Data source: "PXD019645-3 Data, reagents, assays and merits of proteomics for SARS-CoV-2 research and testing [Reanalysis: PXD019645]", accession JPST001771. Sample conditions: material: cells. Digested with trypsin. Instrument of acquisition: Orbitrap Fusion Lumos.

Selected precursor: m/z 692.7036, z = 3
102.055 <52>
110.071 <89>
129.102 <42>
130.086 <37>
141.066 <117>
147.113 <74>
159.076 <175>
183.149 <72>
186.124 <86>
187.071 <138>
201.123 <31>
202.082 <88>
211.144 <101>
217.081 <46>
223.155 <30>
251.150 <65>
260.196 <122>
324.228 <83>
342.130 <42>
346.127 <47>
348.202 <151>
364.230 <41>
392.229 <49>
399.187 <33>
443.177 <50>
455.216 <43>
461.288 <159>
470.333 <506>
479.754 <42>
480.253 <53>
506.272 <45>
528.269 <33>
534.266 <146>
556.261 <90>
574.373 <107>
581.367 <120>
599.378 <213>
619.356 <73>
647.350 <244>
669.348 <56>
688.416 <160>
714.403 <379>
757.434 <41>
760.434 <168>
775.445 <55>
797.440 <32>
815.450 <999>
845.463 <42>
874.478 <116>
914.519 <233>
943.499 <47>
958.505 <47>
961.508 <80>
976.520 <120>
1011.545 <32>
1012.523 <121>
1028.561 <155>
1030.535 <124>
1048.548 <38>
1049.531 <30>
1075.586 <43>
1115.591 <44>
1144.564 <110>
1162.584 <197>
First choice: GEPLHIINSSNVTDEPLLK
Certainty: 0.99
Chemical formula: C91H150N24O31; Mass error: -0.4 ppm; Matched intensity: 84%; Observed mass: 2075.089 Da
Fragment matches: 147.113 [y1]; 260.196 [y2]; 470.333 [y4]; 599.378 [y5]; 714.403 [y6]; 815.450 [y7]; 914.519 [y8]; 1028.561 [y9]; 1115.591 [y10]; 187.071 [b2]; 534.266 [b5]; 647.350 [b6]; 760.434 [b7]; 874.478 [b8]; 961.508 [b9]; 1048.548 [b10]; 1162.584 [b11]; 129.102 [y1-H2O]; 130.086 [y1-NH3]; 581.367 [y5-H2O]; 797.440 [y7-H2O]; 506.272 [y9-NH3(2+)]; 943.499 [b9-H2O]; 1030.535 [b10-H2O]; 1144.564 [b11-H2O]; 159.076 [a2]; 619.356 [a6]; 183.149 [internal PL-CO]; 201.123 [internal VT]; 202.082 [internal NS]; 211.144 [internal PL]; 217.081 [internal TD]; 223.155 [internal LH-CO]; 251.150 [internal LH]; 324.228 [internal PLL]; 342.130 [internal DEP]; 346.127 [internal TDE]; 348.202 [internal PLH]; 443.177 [internal TDEP]; 455.216 [internal DEPL]; 461.288 [internal PLHI]; 574.373 [internal PLHII]; 688.416 [internal PLHIIN]; 102.055 [immonium E]; 110.071 [immonium H]